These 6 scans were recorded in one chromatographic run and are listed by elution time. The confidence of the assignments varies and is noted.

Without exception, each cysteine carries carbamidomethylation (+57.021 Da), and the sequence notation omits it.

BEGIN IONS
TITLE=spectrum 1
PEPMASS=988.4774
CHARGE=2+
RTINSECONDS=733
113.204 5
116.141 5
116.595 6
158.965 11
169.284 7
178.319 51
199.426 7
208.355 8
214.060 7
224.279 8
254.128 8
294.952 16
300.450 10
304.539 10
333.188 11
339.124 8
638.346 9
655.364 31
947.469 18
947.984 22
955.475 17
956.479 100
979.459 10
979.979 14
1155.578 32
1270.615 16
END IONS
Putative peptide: LTEM(+15.99)SKDSLQGDKGHASR
Confidence: 0.90
Other possibilities: n/a
Interpreted peaks: y3 333.188; y6-NH3 638.346; y6 655.364; y9 955.475; precursor-CH4SO²⁺ 956.479; precursor-H2O²⁺ 979.459; precursor-NH3²⁺ 979.979; y11 1155.578; y12 1270.615

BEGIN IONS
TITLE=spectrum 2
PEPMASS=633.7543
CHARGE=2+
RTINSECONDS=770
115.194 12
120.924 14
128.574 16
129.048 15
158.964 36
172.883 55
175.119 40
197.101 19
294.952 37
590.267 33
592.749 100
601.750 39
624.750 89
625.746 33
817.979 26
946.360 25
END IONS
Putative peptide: no peptide assigned

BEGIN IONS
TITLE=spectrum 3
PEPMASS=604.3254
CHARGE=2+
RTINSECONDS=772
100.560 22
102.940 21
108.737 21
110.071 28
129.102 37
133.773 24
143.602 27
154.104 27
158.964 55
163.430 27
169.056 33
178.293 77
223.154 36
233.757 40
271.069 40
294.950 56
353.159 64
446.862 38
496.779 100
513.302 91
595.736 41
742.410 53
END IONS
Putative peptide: SQHITQPPTAK
Confidence: 0.90
Other possibilities: n/a
Interpreted peaks: imm. H 110.071; y1-H2O 129.102; b3 353.159; y9²⁺ 496.779; y5 513.302; y7 742.410

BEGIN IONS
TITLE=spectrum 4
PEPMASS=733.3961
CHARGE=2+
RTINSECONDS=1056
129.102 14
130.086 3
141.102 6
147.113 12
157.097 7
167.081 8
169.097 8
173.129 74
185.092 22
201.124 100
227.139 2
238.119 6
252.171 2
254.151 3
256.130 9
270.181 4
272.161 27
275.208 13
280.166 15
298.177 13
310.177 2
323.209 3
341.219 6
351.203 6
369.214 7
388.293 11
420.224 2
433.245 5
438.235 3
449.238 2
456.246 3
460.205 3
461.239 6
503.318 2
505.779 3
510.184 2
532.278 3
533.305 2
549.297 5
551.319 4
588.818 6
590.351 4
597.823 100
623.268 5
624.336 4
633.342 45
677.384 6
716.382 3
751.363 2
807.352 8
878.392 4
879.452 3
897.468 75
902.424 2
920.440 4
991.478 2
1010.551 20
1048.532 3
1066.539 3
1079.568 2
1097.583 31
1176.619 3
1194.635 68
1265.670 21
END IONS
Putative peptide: SIAPSIYGSSDIKK
Confidence: 0.99
Other possibilities: n/a
Interpreted peaks: y1-H2O 129.102; y1-NH3 130.086; int. AP-CO 141.102; y1 147.113; int. PS-CO 157.097; int. PS-H2O 167.081; int. AP 169.097; a2 173.129; int. PS 185.092; b2 201.124; int. APS-H2O 238.119; b3-H2O 254.151; int. APS 256.130; b3 272.161; y2 275.208; int. PSI-H2O 280.166; int. PSI 298.177; a4 341.219; b4-H2O 351.203; b4 369.214; y3 388.293; b5-H2O 438.235; y8²⁺ 449.238; b5 456.246; int. PSIY 461.239; y4 503.318; y9²⁺ 505.779; y10²⁺ 549.297; b6-H2O 551.319; y11-H2O²⁺ 588.818; y5 590.351; y11²⁺ 597.823; y12-H2O²⁺ 624.336; y12²⁺ 633.342; y6 677.384; y8-H2O 879.452; y8 897.468; y9 1010.551; y10-H2O 1079.568; y10 1097.583; y11-H2O 1176.619; y11 1194.635; y12 1265.670

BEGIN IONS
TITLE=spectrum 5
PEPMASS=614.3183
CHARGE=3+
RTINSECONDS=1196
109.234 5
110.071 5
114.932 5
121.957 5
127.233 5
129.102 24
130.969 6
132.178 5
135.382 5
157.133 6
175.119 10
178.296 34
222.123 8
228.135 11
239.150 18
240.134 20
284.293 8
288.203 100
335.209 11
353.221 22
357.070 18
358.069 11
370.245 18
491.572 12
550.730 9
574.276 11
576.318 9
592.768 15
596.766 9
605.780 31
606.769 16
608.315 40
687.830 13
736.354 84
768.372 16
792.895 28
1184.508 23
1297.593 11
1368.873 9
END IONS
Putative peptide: QKLPLDDLDREDDIR
Confidence: 0.90
Other possibilities: n/a
Interpreted peaks: y1 175.119; b2-H2O 239.150; b2-NH3 240.134; y2 288.203; b3-NH3 353.221; b3 370.245; precursor-H2O³⁺ 608.315; y11²⁺ 687.830; y12²⁺ 736.354; b13-H2O²⁺ 768.372; y13²⁺ 792.895

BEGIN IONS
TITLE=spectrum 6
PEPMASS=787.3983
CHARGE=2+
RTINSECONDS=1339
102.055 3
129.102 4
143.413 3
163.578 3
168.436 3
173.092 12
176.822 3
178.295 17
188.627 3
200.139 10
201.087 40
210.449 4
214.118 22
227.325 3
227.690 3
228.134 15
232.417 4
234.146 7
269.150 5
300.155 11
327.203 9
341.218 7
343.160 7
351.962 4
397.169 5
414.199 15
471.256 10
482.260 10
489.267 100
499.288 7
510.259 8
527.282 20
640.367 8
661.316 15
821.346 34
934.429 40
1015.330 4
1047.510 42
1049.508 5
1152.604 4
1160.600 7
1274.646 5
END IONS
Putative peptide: AEVNILLCGDPGTSK
Confidence: 0.99
Other possibilities: n/a
Interpreted peaks: imm. E 102.055; y1-H2O 129.102; a2 173.092; int. NI-CO 200.139; b2 201.087; int. VN 214.118; int. NI 228.134; y2 234.146; b3 300.155; int. VNI 327.203; int. NIL 341.218; int. EVN 343.160; b4-NH3 397.169; b4 414.199; y5-H2O 471.256; y5 489.267; a5 499.288; b5-NH3 510.259; b5 527.282; b6 640.367; y7 661.316; y8 821.346; y9 934.429; y10 1047.510; y11 1160.600; y12 1274.646

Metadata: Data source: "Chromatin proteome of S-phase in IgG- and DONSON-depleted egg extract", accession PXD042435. The sample derives from Xenopus laevis. Recorded for this sample: material: egg extract replicating chromatin; fraction: band 06. Enzyme: trypsin. Instrument = Orbitrap Fusion Lumos.